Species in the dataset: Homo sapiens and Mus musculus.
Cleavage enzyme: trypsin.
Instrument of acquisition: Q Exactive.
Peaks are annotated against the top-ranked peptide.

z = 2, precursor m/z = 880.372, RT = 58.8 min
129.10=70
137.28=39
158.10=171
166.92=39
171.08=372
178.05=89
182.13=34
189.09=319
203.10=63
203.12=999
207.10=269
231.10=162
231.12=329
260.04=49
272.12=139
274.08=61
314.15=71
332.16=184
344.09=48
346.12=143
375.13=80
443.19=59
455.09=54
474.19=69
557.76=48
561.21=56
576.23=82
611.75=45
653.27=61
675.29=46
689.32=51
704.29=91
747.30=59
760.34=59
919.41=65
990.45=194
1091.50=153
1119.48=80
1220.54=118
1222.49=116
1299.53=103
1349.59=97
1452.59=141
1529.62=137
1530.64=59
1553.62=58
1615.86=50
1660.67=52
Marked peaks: 207.10 [y2], 1299.53 [y12], 1529.62 [y14], 231.12 [b2], 332.16 [b3], 576.23 [b5], 704.29 [b6], 919.41 [b8], 990.45 [b9], 1091.50 [b10], 1220.54 [b11], 1349.59 [b12], 675.29 [b12²⁺], 1452.59 [b13], 189.09 [y2-H2O], 314.15 [b3-H2O], 443.19 [b4-H2O], 203.12 [a2], 203.10 [int TE-CO], 231.10 [int TE], 346.12 [int TED]
Sequence: MVTEDQSKATEECTST (confidence 99%)
Elemental formula: C68H114N18O32S2
Theoretical neutral mass: 1758.7288 Da
Backbone bonds with an ion: 12 of 15
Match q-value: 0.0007
Source protein: Large ribosomal subunit protein mL39 (MRPL39, Q9NYK5)
Location: 323-338
Taxon: Homo sapiens
Observed mass: 1758.729 Da